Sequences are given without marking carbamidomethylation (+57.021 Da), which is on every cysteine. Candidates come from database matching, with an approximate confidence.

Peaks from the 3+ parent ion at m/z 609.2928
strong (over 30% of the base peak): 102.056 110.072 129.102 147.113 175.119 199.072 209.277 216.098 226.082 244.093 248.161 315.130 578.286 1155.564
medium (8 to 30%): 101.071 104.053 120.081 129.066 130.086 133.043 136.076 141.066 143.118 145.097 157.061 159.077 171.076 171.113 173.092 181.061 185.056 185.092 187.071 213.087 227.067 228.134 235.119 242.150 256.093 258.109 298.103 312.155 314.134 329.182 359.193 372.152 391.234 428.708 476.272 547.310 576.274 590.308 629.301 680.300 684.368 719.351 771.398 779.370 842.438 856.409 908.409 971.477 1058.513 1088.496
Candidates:
#1 NEAGLGEPSEASHAVETK | 0.99
PTMs: none
Theoretical neutral mass: 1824.8490 Da
Precursor error: +4.1 ppm
Observed mass: 1824.857 Da
Order not shown by the fragments: L5-E7, V15-E16
Peaks accounted for: 147.113 is y1, 248.161 is y2, 476.272 is y4, 547.310 is y5, 684.368 is y6, 771.398 is y7, 842.438 is y8, 971.477 is y9, 1058.513 is y10, 1155.564 is y11, 578.286 is y11^2, 856.409 is y17^2, 244.093 is b2, 315.130 is b3, 372.152 is b4, 129.102 is y1-18, 130.086 is y1-17, 359.193 is y3-18, 719.351 is y14-17^2, 226.082 is b2-18, 227.067 is b2-17, 298.103 is b3-17, 216.098 is a2, 101.071 is AG-28 internal, 129.066 is AG internal, 141.066 is AS-18 internal, 143.118 is GL-28 internal, 159.077 is AS internal, 171.113 is GL internal, 185.092 is PS internal, 187.071 is GE internal, 228.134 is GLG internal, 242.150 is AGL internal, 258.109 is EAG internal, 314.134 is EPS internal, 102.056 is Imm-E, 110.072 is Imm-H

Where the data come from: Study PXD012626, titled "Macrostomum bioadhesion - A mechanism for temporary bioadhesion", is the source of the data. Sample: Macrostomum lignano. Sample details: strain: DV1; material: tail tissue; extract: deglycosylated. Protease for the digest: trypsin. The measurements used Q Exactive as the mass spectrometer and HCD for fragmentation.